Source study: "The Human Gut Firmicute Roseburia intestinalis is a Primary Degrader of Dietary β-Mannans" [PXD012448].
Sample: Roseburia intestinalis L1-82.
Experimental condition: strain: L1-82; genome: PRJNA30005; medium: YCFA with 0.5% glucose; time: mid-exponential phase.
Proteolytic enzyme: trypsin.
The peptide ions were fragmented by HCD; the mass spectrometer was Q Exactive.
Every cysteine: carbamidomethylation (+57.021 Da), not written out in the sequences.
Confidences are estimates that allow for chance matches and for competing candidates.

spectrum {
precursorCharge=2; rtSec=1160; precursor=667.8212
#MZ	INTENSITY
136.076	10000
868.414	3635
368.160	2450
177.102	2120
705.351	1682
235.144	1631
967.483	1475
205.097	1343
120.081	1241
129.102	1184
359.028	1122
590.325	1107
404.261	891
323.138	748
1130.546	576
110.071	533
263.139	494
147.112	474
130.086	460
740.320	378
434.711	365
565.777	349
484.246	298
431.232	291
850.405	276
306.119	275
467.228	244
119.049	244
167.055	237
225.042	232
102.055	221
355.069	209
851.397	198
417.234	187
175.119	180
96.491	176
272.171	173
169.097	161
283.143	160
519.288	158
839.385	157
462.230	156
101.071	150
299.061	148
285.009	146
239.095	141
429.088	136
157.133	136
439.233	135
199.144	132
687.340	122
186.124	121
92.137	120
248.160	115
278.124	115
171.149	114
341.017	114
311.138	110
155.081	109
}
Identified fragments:
y1	147.11
y2	248.16
y3	404.26
y4	519.29
y5	590.33
y6	705.35
y7	868.41
y7^2+	434.71
y8	967.48
y8^2+	484.25
y9	1130.55
y9^2+	565.78
b2	205.10
b3	368.16
b4	467.23
y1-H2O	129.10
y1-NH3	130.09
y6-H2O	687.34
y7-H2O	850.41
a2	177.10
a4	439.23
internal YV-CO	235.14
internal YV	263.14
internal FY-CO	283.14
internal FY	311.14
imm. F	120.08
imm. Y	136.08
Possible identities:
* GFYVYN(deam)ADRTK 99%
Formula: C61H87N15O19
Theoretical neutral mass: 1333.6303 Da
Precursor error: -1.8 ppm
Backbone bonds with an ion: 9 of 10
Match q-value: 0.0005
Precursor neutral mass: 1333.628 Da
Order taken from the database: G1-F2